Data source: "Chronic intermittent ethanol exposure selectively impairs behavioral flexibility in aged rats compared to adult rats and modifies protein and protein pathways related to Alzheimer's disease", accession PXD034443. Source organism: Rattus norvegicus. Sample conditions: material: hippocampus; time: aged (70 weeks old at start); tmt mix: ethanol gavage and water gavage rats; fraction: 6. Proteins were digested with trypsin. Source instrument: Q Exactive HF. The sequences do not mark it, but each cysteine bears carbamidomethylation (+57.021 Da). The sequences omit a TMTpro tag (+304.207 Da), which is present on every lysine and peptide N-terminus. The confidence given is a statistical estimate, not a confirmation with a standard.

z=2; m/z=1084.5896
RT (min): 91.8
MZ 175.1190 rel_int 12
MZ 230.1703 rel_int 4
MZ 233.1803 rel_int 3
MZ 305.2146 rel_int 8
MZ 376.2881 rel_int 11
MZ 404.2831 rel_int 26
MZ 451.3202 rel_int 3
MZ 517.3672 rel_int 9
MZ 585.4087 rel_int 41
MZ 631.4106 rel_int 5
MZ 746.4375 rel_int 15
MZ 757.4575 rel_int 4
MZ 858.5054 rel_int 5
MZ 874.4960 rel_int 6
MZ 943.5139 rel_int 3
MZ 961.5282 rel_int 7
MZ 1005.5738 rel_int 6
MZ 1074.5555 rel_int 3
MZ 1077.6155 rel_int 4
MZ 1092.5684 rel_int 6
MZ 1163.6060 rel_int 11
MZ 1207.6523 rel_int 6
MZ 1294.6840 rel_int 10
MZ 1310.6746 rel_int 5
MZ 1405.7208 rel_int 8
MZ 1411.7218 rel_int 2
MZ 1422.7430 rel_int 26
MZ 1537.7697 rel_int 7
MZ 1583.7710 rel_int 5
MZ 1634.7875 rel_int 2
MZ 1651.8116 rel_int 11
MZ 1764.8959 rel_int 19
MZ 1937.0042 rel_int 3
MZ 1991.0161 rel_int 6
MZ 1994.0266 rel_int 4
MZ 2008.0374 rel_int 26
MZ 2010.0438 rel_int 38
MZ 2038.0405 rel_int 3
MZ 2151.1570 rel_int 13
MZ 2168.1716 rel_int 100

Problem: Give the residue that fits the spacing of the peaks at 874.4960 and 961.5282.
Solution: The difference is 87.0322, which corresponds to serine (S), residue mass 87.0320.

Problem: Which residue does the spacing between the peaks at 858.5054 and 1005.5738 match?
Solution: The separation is 147.0684, consistent with phenylalanine (F) at residue mass 147.0684.

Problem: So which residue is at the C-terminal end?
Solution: R (arginine).

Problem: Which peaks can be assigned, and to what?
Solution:
* 175.1190 = y1
* 305.2146 = cleaved tag
* 376.2881 = a1
* 404.2831 = b1
* 517.3672 = b2
* 585.4087 = y5
* 631.4106 = b3
* 746.4375 = b4
* 757.4575 = y7
* 858.5054 = y8
* 874.4960 = b5
* 943.5139 = b6-H2O
* 961.5282 = b6
* 1005.5738 = y9
* 1074.5555 = b7-H2O
* 1092.5684 = b7
* 1163.6060 = b8
* 1207.6523 = y11
* 1294.6840 = y12
* 1310.6746 = b9
* 1405.7208 = y13-NH3
* 1411.7218 = b10
* 1422.7430 = y13
* 1537.7697 = y14
* 1583.7710 = b12
* 1634.7875 = y15-NH3
* 1651.8116 = y15
* 1764.8959 = y16
* 2168.1716 = p

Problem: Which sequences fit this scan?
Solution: {"VLNDQSMAFTGDALLIR": 0.99}